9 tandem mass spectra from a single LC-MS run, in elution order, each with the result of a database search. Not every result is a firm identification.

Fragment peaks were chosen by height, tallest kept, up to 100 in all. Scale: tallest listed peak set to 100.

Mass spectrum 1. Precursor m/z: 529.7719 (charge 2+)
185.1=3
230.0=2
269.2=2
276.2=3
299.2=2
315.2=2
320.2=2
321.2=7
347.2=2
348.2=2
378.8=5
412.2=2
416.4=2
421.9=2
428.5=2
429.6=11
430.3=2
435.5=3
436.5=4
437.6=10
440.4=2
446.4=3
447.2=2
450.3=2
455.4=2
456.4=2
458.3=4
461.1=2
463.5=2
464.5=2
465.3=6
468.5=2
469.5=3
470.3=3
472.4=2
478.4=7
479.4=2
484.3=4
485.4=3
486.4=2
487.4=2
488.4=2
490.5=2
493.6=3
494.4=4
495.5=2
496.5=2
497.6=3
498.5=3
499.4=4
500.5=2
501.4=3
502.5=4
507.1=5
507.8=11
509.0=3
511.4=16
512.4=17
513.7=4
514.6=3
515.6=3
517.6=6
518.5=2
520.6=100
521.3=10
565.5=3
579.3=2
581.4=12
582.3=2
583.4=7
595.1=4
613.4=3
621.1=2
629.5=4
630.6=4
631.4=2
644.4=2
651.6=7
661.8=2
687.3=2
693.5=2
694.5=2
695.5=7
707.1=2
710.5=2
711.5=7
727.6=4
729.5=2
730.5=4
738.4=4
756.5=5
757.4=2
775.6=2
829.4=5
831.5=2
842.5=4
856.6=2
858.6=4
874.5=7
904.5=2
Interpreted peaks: 321.2 (y2+), 348.2 (b3+), 429.6 (y6++), 436.5 (y3+), 458.3 (b4-H2O+), 520.6 (p-H2O++), 565.5 (y4-H2O+), 583.4 (y4+), 711.5 (y5+), 738.4 (b6+), 858.6 (y6+), 904.5 (b7+)
Possible identities:
1) EAFQFDR(+10.01)K(+8.01): 99%
Chemical formula: C35[13C]12H69N7[15N]6O14
Cleavages seen: 6 of 7
Protein: D-alanine--D-alanine ligase (ddl, A6QIS7)
Position in protein: 202-209
Order not shown by the fragments: E1-A2

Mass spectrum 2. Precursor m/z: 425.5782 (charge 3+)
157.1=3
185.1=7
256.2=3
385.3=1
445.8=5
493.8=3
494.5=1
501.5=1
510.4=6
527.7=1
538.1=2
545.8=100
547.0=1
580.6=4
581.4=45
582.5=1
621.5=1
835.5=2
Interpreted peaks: 157.1 (a2+), 185.1 (b2+), 545.8 (y10++), 581.4 (y11++)
Possible identities:
1) IAAEGLVHVETK(+8.01): 99%
Chemical formula: C50[13C]6H95N13[15N]2O18
Cleavages seen: 2 of 11
Protein: Elongation factor Ts (tsf, A6QGF7)
Position in protein: 56-67
Order not shown by the fragments: A3-K12

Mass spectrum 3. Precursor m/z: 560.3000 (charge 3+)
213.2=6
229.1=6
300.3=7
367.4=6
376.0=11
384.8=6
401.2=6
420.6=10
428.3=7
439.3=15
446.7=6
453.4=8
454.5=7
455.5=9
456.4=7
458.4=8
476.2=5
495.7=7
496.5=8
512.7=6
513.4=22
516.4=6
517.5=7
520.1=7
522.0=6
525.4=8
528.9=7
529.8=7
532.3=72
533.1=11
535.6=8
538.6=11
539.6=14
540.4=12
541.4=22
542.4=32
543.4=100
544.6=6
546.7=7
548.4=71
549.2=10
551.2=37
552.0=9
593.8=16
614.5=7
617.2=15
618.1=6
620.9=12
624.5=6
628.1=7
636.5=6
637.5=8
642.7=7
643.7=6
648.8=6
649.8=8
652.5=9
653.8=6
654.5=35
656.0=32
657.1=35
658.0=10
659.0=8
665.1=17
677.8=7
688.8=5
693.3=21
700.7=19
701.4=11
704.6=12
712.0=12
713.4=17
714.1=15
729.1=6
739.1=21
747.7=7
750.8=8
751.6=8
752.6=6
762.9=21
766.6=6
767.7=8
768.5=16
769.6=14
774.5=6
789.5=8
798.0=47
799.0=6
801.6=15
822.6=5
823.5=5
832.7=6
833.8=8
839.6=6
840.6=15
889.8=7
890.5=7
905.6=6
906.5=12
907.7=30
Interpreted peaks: 384.8 (y8++), 428.3 (b4+), 439.3 (y5+), 540.4 (y6+), 541.4 (b5+), 620.9 (b12++), 637.5 (b6-NH3+ or y7-NH3+), 654.5 (y7+ or b6+), 704.6 (b15-H2O++), 713.4 (b15++), 762.9 (b16++), 768.5 (y8+), 839.6 (y9+), 840.6 (b8+)
Possible identities:
1) LANEILDAANNTGGAVK(+8.01): 99%
Chemical formula: C64[13C]6H119N19[15N]2O26
Cleavages seen: 8 of 16
Protein: Small ribosomal subunit protein uS7 (rpsG, A6QEJ8)
Position in protein: 120-136
Order not shown by the fragments: L1-E4, L6-A8, G13-A15

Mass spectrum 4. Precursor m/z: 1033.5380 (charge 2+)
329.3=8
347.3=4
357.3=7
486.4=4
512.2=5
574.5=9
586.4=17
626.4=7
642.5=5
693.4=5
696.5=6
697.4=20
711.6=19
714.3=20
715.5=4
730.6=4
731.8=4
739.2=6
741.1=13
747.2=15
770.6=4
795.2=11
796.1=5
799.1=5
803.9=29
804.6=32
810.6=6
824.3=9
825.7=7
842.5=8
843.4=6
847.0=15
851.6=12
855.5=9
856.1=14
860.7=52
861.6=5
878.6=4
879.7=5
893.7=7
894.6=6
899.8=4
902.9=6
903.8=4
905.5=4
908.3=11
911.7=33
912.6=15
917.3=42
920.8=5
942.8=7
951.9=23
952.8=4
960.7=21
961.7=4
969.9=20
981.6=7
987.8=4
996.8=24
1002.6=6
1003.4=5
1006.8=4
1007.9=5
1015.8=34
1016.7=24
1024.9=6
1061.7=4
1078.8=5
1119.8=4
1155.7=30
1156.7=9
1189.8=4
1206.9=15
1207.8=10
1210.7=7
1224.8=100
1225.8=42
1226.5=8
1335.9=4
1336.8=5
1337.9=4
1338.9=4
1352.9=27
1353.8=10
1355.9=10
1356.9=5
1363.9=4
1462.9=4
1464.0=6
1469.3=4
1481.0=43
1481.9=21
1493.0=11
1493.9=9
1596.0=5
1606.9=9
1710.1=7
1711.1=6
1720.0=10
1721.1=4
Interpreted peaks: 329.3 (a2+ or y3-H2O+), 347.3 (y3+), 357.3 (b2+), 574.5 (y5+), 586.4 (b4+), 626.4 (b5-NH3+), 696.5 (b6-H2O+), 697.4 (b6-NH3+), 711.6 (y6+), 714.3 (b6+), 715.5 (b6+ 13C), 741.1 (y14++), 747.2 (b13++), 810.6 (y7+), 842.5 (b7+), 855.5 (y16++), 860.7 (b15++), 893.7 (y8-H2O+), 911.7 (y8+), 912.6 (y8+ 13C), 917.3 (b16++), 960.7 (b17++), 1155.7 (b10+), 1156.7 (b10+ 13C), 1224.8 (y11+), 1225.8 (y11+ 13C), 1335.9 (y12-NH3+), 1352.9 (y12+), 1353.8 (y12+ 13C), 1355.9 (b12+), 1356.9 (b12+ 13C), 1462.9 (y14-H2O+), 1464.0 (y14-NH3+), 1481.0 (y14+), 1481.9 (y14+ 13C), 1596.0 (y15+), 1606.9 (b14+), 1710.1 (y16+), 1711.1 (y16+ 13C), 1720.0 (b15+), 1721.1 (b15+ 13C)
Possible identities:
1) (+57.02)-WLNDGAKPTDTVHNILSK: 70%
2) something else: 30%

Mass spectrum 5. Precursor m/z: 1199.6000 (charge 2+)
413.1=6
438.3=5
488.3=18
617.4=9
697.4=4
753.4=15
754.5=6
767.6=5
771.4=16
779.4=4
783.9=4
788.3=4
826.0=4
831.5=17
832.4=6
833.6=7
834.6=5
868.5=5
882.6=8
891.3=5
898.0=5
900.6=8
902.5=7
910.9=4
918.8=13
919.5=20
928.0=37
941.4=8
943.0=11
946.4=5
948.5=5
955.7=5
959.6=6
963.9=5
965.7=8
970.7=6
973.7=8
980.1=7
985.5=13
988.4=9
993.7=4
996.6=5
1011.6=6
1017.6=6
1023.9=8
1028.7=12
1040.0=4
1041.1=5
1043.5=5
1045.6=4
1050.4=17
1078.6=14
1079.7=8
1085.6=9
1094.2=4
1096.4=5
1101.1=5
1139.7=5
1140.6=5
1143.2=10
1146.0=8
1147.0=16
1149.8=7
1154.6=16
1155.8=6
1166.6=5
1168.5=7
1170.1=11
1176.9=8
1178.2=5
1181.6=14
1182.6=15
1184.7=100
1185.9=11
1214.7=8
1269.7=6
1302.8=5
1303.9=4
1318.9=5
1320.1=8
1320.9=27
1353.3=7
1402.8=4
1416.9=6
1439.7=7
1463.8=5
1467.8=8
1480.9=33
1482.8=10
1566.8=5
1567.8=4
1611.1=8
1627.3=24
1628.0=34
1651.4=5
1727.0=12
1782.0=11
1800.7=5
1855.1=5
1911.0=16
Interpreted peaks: 488.3 (y4+), 617.4 (y5+), 753.4 (b7-H2O+), 771.4 (b7+), 831.5 (y7+), 832.4 (y7+ 13C), 900.6 (b8-H2O+), 928.0 (y15++), 959.6 (y8+), 985.5 (y16++), 1050.4 (y17++), 1078.6 (b9+), 1079.7 (b9+ 13C), 1143.2 (y19++), 1184.7 (y10+), 1185.9 (y10+ 13C), 1214.7 (b10+), 1302.8 (y11-H2O+), 1320.9 (y11+), 1439.7 (b12+), 1480.9 (y12+), 1567.8 (b13+), 1628.0 (y13+), 1727.0 (y14+), 1782.0 (b15+), 1855.1 (y15+), 1911.0 (b16+)
Possible identities:
1) LGEEDQVFC(+57.02)K(+8.01)PQQTIEYIGK(+8.01): 99%
Chemical formula: C93[13C]12H164N22[15N]4O35S
Cleavages seen: 13 of 19
Protein: Acetolactate synthase (ilvB, A0A0H3K9N7)
Position in protein: 387-406
Order not shown by the fragments: G2-E3, P11-Q12, T14-I15, Y17-K20

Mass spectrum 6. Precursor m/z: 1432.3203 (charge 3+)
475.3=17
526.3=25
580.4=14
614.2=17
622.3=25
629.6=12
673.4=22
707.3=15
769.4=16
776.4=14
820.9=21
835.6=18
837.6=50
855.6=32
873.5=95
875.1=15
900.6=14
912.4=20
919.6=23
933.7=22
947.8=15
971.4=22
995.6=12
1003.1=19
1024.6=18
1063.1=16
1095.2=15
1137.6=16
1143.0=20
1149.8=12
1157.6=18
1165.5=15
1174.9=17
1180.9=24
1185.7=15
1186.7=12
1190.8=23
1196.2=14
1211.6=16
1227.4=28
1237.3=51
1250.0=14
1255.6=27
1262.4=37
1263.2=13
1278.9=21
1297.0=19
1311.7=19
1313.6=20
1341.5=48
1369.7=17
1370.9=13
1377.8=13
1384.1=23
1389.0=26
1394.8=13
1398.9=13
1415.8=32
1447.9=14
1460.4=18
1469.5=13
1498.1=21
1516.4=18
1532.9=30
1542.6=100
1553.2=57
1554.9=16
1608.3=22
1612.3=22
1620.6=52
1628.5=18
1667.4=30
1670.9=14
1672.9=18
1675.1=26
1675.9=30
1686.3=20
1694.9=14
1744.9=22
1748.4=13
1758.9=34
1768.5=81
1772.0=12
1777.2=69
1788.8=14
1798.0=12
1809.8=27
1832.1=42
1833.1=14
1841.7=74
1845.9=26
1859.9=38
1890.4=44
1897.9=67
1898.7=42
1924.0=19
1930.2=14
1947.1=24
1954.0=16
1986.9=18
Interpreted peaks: 835.6 (y14++), 1063.1 (y18++), 1143.0 (b22++), 1227.4 (y21++), 1262.4 (y22++), 1313.6 (b25++), 1498.1 (y26++), 1670.9 (b31-H2O++), 1672.9 (b16+), 1772.0 (b17+), 1897.9 (y16+), 1924.0 (b35++), 1954.0 (y35++)
Possible identities:
1) MADAILEGQQGVSNEEVAAEQNIDLDEK(+8.01)EK(+8.01)SEETEATEE: 70%
2) something else: 30%

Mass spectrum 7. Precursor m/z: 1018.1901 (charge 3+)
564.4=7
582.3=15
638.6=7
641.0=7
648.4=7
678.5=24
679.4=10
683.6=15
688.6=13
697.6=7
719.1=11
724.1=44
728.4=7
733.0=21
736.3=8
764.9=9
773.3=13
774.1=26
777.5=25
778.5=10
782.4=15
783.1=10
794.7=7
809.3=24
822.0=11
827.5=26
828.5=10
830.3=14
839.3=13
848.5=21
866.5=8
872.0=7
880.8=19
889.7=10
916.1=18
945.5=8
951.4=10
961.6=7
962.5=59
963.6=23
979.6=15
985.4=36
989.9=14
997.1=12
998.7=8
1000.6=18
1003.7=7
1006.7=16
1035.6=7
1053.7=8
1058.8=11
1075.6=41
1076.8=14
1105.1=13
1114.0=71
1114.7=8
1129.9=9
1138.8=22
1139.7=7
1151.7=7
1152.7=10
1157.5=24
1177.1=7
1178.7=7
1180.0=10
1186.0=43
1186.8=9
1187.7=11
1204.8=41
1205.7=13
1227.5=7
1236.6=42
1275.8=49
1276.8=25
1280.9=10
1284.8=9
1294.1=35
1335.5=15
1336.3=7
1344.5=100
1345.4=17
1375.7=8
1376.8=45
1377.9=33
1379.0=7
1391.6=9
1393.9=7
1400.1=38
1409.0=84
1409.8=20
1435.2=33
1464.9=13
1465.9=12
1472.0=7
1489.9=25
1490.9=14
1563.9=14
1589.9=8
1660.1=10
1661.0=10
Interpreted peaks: 564.4 (y4+), 582.3 (b5+), 638.6 (y11++), 641.0 (b12++), 678.5 (y5+), 679.4 (y5+ 13C), 697.6 (b13++), 724.1 (b14-H2O++), 733.0 (b14++), 777.5 (y6+), 778.5 (y6+ 13C), 782.4 (b15++), 827.5 (b8+), 828.5 (b8+ 13C), 839.3 (b16++), 848.5 (y7+), 889.7 (b17++), 916.1 (b18-H2O++), 962.5 (y8+), 963.6 (y8+ 13C), 985.4 (y27+++), 989.9 (b19++), 1000.6 (y18++), 1035.6 (b10-H2O+), 1053.7 (b10+), 1075.6 (y9+), 1076.8 (y9+ 13C), 1114.0 (y20++), 1138.8 (b22++), 1152.7 (b11+), 1157.5 (y21++), 1186.0 (y22++), 1187.7 (y10-NH3+), 1204.8 (y10+), 1205.7 (y10+ 13C), 1236.6 (y23++), 1275.8 (y11+), 1276.8 (y11+ 13C), 1294.1 (y24++), 1344.5 (y25++), 1375.7 (b13-H2O+), 1376.8 (y12+), 1377.9 (y12+ 13C), 1393.9 (b13+), 1409.0 (y26++), 1464.9 (b14+), 1465.9 (b14+ 13C), 1489.9 (y13+), 1490.9 (y13+ 13C), 1563.9 (b15+), 1660.1 (y15+), 1661.0 (y15+ 13C)
Possible identities:
1) VHETDTGSPEVQIAVLTAEINAVNEHLR(+10.01): 99%
Chemical formula: C124[13C]6H212N34[15N]4O46
Cleavages seen: 23 of 27
Protein: Small ribosomal subunit protein uS15 (rpsO, A6QGH2)
Position in protein: 17-44
Order not shown by the fragments: P9-E10, E25-R28

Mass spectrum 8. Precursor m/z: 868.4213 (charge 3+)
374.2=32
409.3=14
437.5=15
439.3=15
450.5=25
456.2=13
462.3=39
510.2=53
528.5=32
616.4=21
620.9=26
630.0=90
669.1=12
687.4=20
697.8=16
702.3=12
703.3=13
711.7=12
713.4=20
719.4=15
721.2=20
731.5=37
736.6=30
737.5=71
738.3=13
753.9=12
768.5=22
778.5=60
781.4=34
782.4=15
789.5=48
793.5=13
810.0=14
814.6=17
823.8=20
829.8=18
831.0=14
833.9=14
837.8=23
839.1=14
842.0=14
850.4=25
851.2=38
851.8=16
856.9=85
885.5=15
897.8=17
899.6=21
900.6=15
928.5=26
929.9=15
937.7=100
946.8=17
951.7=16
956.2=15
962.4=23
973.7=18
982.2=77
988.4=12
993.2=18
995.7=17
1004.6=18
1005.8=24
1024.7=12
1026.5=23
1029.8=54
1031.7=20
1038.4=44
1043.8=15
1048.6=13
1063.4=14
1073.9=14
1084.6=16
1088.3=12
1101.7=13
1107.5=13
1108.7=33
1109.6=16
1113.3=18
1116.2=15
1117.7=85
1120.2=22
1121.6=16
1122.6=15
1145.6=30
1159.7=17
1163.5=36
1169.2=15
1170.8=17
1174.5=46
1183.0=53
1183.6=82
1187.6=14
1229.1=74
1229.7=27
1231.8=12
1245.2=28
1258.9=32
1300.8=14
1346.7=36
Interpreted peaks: 510.2 (b5-H2O+), 702.3 (y6+), 721.2 (y12++ or b13++), 778.5 (b14++), 789.5 (y13++), 951.7 (b17++), 982.2 (y17++), 1026.5 (b10+), 1038.4 (y18++), 1048.6 (y9+), 1073.9 (y19++ or b19++), 1117.7 (y20++), 1145.6 (y10-H2O+ or b11-H2O+), 1163.5 (y10+ or b11+), 1183.0 (y21++), 1229.1 (b22++)
Possible identities:
1) (+26.02)-VLMSALANAEHNYDMNTDELVVK: 75%
2) something else: 25%

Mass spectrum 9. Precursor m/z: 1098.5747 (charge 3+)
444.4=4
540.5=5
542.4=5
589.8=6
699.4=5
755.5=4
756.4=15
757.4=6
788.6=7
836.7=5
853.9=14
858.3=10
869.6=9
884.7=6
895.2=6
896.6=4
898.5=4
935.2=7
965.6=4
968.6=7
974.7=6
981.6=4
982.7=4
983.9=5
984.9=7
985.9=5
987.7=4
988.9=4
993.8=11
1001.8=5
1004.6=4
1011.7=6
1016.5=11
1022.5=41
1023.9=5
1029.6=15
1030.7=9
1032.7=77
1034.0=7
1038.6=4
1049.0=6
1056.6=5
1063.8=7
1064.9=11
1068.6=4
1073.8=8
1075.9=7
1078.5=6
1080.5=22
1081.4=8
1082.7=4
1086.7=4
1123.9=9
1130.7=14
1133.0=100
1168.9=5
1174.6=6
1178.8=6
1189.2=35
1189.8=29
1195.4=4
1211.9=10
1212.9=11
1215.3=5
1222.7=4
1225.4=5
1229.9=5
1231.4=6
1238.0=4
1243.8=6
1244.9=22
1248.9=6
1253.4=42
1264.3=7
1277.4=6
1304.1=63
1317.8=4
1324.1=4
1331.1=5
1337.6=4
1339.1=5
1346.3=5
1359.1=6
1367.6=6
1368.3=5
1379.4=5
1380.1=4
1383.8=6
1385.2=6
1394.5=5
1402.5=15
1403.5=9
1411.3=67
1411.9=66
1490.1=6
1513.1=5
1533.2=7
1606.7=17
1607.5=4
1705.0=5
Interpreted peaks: 853.9 (y16++), 869.6 (y24+++), 981.6 (y8+), 1016.5 (y29-H2O+++), 1022.5 (y29+++), 1029.6 (b10+), 1030.7 (b10+ 13C), 1032.7 (y19++), 1080.5 (y20-NH3++ or y20-H2O++), 1123.9 (y21-H2O++ or y21-NH3++), 1133.0 (y21++), 1189.2 (y22++), 1253.4 (y23++), 1304.1 (y24++), 1346.3 (b26++), 1402.5 (y26-H2O++ or y26-NH3++), 1411.3 (y26++)
Possible identities:
1) DLSGVSQTQISLPFISAGENGPLHLEVNLTR isolated at M+1: 65%
2) DLSGVSQTQISLPFISAGEN(+0.98)GPLHLEVNLTR: 20%
3) something else: 15%
Protein: Chaperone protein DnaK (dnaK, A6QHC3)
Position in protein: 242-272

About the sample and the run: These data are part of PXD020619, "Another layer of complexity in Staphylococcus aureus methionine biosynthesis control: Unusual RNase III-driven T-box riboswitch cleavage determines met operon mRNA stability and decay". The sample was sourced from Staphylococcus aureus subsp. aureus str. Newman. Digestion protease: trypsin. The peptide ions were fragmented by CID. Fragment tolerance: 0.5 m/z.